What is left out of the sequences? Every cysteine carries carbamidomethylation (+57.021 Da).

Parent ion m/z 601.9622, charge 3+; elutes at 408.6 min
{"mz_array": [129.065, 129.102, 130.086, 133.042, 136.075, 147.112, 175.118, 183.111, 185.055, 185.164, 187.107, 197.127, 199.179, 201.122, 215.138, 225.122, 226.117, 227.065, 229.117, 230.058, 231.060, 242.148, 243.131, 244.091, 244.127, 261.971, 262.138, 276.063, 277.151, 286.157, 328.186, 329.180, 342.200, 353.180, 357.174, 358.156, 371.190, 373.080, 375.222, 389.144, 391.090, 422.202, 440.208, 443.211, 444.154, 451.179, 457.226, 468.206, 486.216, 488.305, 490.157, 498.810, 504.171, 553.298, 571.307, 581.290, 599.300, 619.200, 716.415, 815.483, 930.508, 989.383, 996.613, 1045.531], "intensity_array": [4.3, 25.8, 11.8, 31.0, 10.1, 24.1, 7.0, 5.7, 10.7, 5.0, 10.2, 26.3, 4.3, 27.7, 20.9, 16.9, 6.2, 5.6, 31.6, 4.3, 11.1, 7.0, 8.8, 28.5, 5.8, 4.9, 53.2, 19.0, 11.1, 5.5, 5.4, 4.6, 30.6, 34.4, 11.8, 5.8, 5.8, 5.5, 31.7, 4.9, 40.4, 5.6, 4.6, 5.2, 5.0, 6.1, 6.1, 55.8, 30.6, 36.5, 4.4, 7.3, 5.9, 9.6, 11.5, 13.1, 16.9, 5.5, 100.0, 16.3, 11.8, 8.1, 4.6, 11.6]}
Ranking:
* ELQDICDDVLDLLDK (confident)
Theoretical neutral mass: 1802.8608 Da; Precursor error: +2.2 ppm; Bond coverage: 12 of 14; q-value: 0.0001; Protein match: 14-3-3 domain-containing protein (TRIADDRAFT_63361, B3S468); Position in protein: 93-107; Neutral mass: 1802.865 Da; Stretches of unproven order: E1-L2, L10-D11
Annotated peaks: 716.415 -> y6, 468.206 -> b4-H2O, 262.138 -> y2, 391.090 -> int CDD, 488.305 -> y4, 353.180 -> b3-H2O, 375.222 -> y3, 229.117 -> int DI, 133.042 -> imm(C(cam)), 486.216 -> b4, 342.200 -> int LDL, 244.091 -> int QD, 201.122 -> int DI-CO, 129.102 -> y1-H2O, 147.112 -> y1, 215.138 -> a2, 276.063 -> int CD, 225.122 -> b2-H2O, 599.300 -> b5, 815.483 -> y7, 581.290 -> b5-H2O, 130.086 -> y1-NH3, 930.508 -> y8, 357.174 -> int LQD, 1045.531 -> y9, 571.307 -> a5, 231.060 -> int DD, 243.131 -> b2, 989.383 -> b8, 242.148 -> int LQ, 457.226 -> int DLLD, 504.171 -> int DICD, 371.190 -> b3, 244.127 -> y2-H2O, 328.186 -> int DVL, 443.211 -> int DDVL, 389.144 -> int DIC, 490.157 -> int CDDV

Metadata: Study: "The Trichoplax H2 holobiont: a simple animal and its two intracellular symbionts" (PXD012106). This sample is of Trichoplax sp. H2 origin. Sample conditions: material: whole animals. Protein digestion was performed with trypsin. Instrument = Q Exactive; fragmentation = HCD.